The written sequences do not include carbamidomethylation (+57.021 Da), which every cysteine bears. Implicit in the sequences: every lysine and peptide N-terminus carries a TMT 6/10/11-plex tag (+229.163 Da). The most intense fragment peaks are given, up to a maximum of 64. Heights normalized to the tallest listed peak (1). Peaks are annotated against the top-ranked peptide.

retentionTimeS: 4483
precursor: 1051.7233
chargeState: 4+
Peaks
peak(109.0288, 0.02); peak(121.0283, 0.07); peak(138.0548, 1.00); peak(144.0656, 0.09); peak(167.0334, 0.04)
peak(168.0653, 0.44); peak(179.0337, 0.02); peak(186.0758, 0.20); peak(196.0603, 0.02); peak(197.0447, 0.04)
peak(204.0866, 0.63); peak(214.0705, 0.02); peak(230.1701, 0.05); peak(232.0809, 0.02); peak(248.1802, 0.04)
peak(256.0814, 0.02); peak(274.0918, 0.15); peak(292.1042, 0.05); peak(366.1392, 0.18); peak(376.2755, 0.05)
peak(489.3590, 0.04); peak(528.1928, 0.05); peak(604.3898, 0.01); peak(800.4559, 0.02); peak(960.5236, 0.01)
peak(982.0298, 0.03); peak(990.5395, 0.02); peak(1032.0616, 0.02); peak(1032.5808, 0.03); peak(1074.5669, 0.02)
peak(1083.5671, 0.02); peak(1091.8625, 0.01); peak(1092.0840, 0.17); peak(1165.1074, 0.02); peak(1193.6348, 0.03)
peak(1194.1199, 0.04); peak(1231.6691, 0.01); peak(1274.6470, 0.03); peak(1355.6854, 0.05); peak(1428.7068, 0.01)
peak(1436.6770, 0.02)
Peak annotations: [(138.0548, "HexNAc fragment oxonium"), (144.0656, "HexNAc fragment oxonium"), (168.0653, "HexNAc-2H2O oxonium"), (186.0758, "HexNAc-H2O oxonium"), (204.0866, "HexNAc oxonium"), (230.1701, "whole tag"), (274.0918, "NeuAc-H2O oxonium"), (292.1042, "NeuAc oxonium"), (366.1392, "HexHexNAc oxonium"), (376.2755, "y1"), (489.3590, "y2"), (528.1928, "Hex2HexNAc oxonium"), (604.3898, "y3"), (960.5236, "y6"), (990.5395, "Y0^2"), (1092.0840, "Y1^2"), (1165.1074, "Y1+Fuc^2"), (1193.6348, "Y2^2"), (1231.6691, "y9"), (1274.6470, "Y3^2"), (1355.6854, "Y4^2"), (1436.6770, "Y5^2")]
Proposed peptide: YEN[+2221.7878]LSAINNQDIK isolated at M+2 (prob. 90%)
Elemental formula: C166[13C]8H283N25[15N]2O90
Theoretical neutral mass: 4200.8607 Da
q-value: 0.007
Order taken from the database: Y1-L4, S5-I7, N8-Q10

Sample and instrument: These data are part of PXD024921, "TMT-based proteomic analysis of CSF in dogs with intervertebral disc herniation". Derived from Canis lupus familiaris. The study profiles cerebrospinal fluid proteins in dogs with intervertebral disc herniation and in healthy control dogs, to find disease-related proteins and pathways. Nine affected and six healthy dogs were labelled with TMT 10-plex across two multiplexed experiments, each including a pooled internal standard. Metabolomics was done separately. Sample details: material: cerebrospinal fluid; multiplexed groups: intervertebral disc herniation and healthy control, with pooled internal standard. The enzyme used for digestion was trypsin. MS instrument: Q Exactive Plus.